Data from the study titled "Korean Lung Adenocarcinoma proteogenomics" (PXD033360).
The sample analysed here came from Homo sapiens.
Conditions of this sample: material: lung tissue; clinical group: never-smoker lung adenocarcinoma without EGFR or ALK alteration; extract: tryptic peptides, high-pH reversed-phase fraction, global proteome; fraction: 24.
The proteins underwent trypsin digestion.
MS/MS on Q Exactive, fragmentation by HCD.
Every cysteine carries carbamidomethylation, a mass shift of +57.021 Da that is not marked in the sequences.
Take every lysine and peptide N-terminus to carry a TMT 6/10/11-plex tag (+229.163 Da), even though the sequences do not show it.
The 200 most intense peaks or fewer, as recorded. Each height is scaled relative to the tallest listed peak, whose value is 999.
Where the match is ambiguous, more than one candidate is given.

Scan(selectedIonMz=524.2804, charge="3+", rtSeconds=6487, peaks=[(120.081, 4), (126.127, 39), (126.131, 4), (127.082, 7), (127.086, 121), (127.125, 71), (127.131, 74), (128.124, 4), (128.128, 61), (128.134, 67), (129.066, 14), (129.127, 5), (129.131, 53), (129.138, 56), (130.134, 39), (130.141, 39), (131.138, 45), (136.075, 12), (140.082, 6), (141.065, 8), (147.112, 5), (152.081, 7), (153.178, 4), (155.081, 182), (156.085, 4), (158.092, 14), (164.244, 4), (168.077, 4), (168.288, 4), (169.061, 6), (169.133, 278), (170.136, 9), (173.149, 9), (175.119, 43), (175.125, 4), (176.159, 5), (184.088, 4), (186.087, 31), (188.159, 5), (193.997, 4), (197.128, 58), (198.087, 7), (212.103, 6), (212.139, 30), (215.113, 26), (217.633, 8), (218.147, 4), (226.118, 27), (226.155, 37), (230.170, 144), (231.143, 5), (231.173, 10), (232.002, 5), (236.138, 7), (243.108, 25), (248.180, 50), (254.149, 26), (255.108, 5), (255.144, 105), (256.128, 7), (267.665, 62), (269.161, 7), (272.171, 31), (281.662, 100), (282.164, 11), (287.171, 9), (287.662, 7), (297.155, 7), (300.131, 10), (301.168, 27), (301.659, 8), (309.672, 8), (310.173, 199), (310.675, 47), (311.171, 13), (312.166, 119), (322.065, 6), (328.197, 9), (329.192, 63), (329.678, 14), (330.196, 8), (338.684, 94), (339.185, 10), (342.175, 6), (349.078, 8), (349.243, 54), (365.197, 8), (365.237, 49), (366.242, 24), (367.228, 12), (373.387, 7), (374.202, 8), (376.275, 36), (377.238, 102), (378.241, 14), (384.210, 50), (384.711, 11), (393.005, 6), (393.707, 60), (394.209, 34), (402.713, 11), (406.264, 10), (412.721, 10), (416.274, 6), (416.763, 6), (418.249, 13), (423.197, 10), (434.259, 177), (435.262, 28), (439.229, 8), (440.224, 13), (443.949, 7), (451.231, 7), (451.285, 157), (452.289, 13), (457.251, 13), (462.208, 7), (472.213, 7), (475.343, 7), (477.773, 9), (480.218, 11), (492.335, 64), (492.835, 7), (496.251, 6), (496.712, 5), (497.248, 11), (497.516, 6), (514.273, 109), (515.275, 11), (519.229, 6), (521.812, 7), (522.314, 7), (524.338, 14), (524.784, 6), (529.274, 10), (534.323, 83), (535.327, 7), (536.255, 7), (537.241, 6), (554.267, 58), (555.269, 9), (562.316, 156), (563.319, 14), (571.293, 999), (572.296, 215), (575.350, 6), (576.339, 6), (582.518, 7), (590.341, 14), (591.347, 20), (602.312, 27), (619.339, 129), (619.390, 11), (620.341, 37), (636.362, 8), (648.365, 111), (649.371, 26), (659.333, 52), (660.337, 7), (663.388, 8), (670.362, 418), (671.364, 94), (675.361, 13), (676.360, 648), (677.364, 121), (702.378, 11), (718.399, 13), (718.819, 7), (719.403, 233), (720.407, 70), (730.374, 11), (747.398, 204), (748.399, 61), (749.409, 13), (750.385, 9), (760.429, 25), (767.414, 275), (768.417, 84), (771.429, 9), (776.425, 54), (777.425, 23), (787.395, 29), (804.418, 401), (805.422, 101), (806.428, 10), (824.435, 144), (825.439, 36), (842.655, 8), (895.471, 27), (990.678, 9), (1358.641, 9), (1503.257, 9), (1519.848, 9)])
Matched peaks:
| m/z | ion |
|---|---|
| 175.12 | y1 +R |
| 272.17 | y2 +P |
| 329.19 | y3 +G |
| 457.25 | y4 +Q |
| 514.27 | y5 +G |
| 571.29 | y6 +G |
| 670.36 | y7 +V |
| 767.41 | y8 +P |
| 384.21 | y8(2+) |
| 824.44 | y9 +G |
| 412.72 | y9(2+) |
| 895.47 | y10 +A |
| 377.24 | b1 +F |
| 434.26 | b2 +G |
| 562.32 | b3 +Q |
| 619.34 | b4 +G |
| 676.36 | b5 +G |
| 747.40 | b6 +A |
| 804.42 | b7 +G |
| 158.09 | y1-NH3 |
| 255.14 | y2-NH3 |
| 312.17 | y3-NH3 |
| 440.22 | y4-NH3 |
| 497.25 | y5-NH3 |
| 554.27 | y6-NH3 |
| 750.39 | y8-NH3 |
| 602.31 | b4-NH3 |
| 659.33 | b5-NH3 |
| 730.37 | b6-NH3 |
| 787.40 | b7-NH3 |
| 349.24 | a1 |
| 406.26 | a2 |
| 534.32 | a3 |
| 591.35 | a4 |
| 648.37 | a5 |
| 719.40 | a6 |
| 776.43 | a7 |
| 127.09 | int. GP-CO |
| 129.07 | int. GA |
| 155.08 | int. GP |
| 169.13 | int. PV-CO |
| 186.09 | int. GQ |
| 197.13 | int. PV |
| 226.12 | int. AGP |
| 243.11 | int. GQG |
| 254.15 | int. GPV |
| 300.13 | int. GQGG |
| 311.17 | int. GPVG |
| 342.18 | int. VGGQ |
| 439.23 | int. PVGGQ |
| 496.25 | int. PVGGQG |
| 120.08 | F immonium |
| 230.17 | whole tag |
| 126.13 | reporter ion |
| 126.13 | reporter ion |
| 127.13 | reporter ion |
| 127.13 | reporter ion |
| 128.12 | reporter ion |
| 128.13 | reporter ion |
| 128.13 | reporter ion |
| 129.13 | reporter ion |
| 129.13 | reporter ion |
| 129.14 | reporter ion |
| 130.13 | reporter ion |
| 130.14 | reporter ion |
| 131.14 | reporter ion |
| 156.09 | int. GP 13C |
| 170.14 | int. PV-CO 13C |
| 231.17 | whole tag 13C |
| 330.20 | y3 13C |
| 378.24 | b1 13C |
| 384.71 | y8(2+) 13C |
| 435.26 | b2 13C |
| 515.28 | y5 13C |
| 535.33 | a3 13C |
| 555.27 | y6-NH3 13C |
| 563.32 | b3 13C |
| 572.30 | y6 13C |
| 620.34 | b4 13C |
| 649.37 | a5 13C |
| 660.34 | b5-NH3 13C |
| 671.36 | y7 13C |
| 677.36 | b5 13C |
| 720.41 | a6 13C |
| 748.40 | b6 13C |
| 749.41 | b6 13C2 |
| 768.42 | y8 13C |
| 777.43 | a7 13C |
| 805.42 | b7 13C |
| 806.43 | b7 13C2 |
| 825.44 | y9 13C |
Assignment: FGQGGAGPVGGQGPR, confident
Molecular formula: C65[13C]4H108N21[15N]O20; Precursor mass error: -1.3 ppm; Explained intensity: 81%; Cleavages seen: 14 of 14; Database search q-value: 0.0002; Organism: Homo sapiens; Measured neutral mass: 1569.819 Da; Stretches of unproven order: none